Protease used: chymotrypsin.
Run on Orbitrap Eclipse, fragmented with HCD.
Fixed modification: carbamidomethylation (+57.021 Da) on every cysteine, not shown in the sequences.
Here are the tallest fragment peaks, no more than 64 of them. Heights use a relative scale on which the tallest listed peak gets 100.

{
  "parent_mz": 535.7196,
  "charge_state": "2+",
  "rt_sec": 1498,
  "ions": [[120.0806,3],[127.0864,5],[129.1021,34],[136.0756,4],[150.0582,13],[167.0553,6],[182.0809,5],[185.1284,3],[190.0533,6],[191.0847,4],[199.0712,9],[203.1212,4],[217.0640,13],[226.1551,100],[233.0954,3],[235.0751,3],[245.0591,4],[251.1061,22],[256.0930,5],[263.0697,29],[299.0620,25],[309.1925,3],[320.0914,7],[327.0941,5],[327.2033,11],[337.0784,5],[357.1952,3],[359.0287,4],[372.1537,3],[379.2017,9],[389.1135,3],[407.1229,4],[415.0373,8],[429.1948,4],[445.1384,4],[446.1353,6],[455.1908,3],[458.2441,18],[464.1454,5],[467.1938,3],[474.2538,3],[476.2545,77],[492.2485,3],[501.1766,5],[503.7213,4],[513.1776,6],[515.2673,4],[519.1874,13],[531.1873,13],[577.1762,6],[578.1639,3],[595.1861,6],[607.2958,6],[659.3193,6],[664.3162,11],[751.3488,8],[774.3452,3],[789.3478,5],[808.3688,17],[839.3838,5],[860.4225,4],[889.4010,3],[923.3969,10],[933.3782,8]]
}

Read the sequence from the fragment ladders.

With m/z 535.7196 and charge 2+, the precursor has a neutral mass of 1069.425 Da.

y series, reading in from the C-terminus, initial value water plus a proton (19.018):
y1 150.0582: +131.0404 = M
y2 251.1061: +101.0479 = T
y3 379.2017: +128.0956 = K
y4 476.2545: +97.0528 = P
y5 607.2958: +131.0413 = M
y6 664.3162: +57.0204 = G
y7 751.3488: +87.0326 = S
y8 808.3688: +57.0200 = G
y9 923.3969: +115.0281 = D
Mass difference, last y ion to MH+: 147.04 = M(+15.99)

b ions read from the N-terminal end; the starting point is a proton (1.007):
b2 263.0697: +262.0624 = a gap (could be D + M(+15.99), or M + M, in either order)
b3 320.0914: +57.0217 = G
b4 407.1229: +87.0315 = S
b5 464.1454: +57.0225 = G
b6 595.1861: +131.0407 = M

Match: M(ox)DGSGMPKTM, calculated mass 1069.424 Da.

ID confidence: 0.99
Assigned peaks:
m/z 226.1551: internal PK
m/z 476.2545: y(4)
m/z 263.0697: b(2)
m/z 251.1061: y(2)
m/z 458.2441: y(4)-H2O
m/z 808.3688: y(8)
m/z 150.0582: y(1)
m/z 531.1873: b(6)-CH4SO
m/z 327.2033: internal PKT
m/z 664.3162: y(6)
m/z 923.3969: y(9)
m/z 379.2017: y(3)
m/z 199.0712: b(2)-CH4SO
m/z 751.3488: y(7)
m/z 320.0914: b(3)
m/z 446.1353: b(5)-H2O
m/z 595.1861: b(6)
m/z 607.2958: y(5)
m/z 577.1762: b(6)-H2O
m/z 464.1454: b(5)
m/z 256.0930: b(3)-CH4SO
m/z 503.7213: p-CH4SO++
m/z 245.0591: b(2)-H2O
m/z 407.1229: b(4)
m/z 233.0954: y(2)-H2O
m/z 357.1952: internal MPK
m/z 235.0751: a(2)
m/z 389.1135: b(4)-H2O
m/z 309.1925: internal PKT-H2O